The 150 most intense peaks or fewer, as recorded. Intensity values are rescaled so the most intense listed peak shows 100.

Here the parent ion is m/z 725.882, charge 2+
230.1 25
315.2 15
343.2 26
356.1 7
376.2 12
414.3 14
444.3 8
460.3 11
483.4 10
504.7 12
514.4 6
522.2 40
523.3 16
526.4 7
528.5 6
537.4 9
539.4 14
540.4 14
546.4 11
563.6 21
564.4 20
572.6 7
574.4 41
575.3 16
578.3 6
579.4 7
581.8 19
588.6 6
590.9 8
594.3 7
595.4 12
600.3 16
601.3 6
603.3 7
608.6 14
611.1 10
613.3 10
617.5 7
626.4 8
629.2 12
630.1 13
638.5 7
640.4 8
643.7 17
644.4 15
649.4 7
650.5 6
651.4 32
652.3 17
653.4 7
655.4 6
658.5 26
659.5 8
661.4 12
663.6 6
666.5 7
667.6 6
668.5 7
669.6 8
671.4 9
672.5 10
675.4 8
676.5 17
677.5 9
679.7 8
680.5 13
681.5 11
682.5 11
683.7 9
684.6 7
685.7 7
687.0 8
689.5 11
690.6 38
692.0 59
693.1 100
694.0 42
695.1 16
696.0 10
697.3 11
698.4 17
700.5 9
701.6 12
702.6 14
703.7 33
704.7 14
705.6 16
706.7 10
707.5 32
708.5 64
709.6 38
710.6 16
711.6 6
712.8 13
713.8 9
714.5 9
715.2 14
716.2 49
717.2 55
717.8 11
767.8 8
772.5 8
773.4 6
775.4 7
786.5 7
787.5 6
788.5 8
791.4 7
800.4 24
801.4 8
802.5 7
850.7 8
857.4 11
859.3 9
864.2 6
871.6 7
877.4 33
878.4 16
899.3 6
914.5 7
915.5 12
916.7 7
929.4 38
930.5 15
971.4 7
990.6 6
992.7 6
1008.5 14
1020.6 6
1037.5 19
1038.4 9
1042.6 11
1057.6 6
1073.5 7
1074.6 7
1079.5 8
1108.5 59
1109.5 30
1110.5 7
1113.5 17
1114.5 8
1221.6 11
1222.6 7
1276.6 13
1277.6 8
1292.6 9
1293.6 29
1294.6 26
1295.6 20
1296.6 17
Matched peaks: a1 315.2, b1 343.2, b2 414.3, y4 522.2, y4 13C 523.3, a3 546.4, b3 574.4, b3 13C 575.3, y5 651.4, y5 13C 652.3, b4 671.4, parent-H2O(2+) 717.2, b5 800.4, b5 13C 801.4, y7 877.4, y7 13C 878.4, b6 929.4, b6 13C 930.5, y8 1037.5, y8 13C 1038.4, b7 1042.6, y9 1108.5, y9 13C 1109.5, b8 1113.5, b8 13C 1114.5, b9 1276.6, b9 13C 1277.6
Putative peptide: (+229.16)-IAC(+57.02)PEEIAYR
Chance of being right: 99%
Close rivals: none
Mods: a TMT 6/10/11-plex tag on the N-terminus and carbamidomethylation on C3
Formula: C61[13C]4H104N15[15N]O19S
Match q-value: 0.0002
Protein match: Glucose-1-phosphate thymidylyltransferase (Synpcc7942_2101, Q31LD8)

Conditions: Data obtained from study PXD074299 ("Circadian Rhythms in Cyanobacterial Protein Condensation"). Organism(s): Synechococcus elongatus PCC 7942 = FACHB-805. Pellet and supernatant proteins chloroform-methanol extracted, trypsin digested, TMT labelled and fractionated; nano C18 Reprosil column, 180 min ACN gradient, Orbitrap Fusion Lumos DDA top20 HCD. Experimental condition: strain: PCC 7942; time: dawn; extract: soluble supernatant fraction. Digestion of the proteins employed trypsin. Instrument and fragmentation method: Orbitrap Fusion Lumos, CID. The fragment scans are low resolution (about ±0.5 m/z).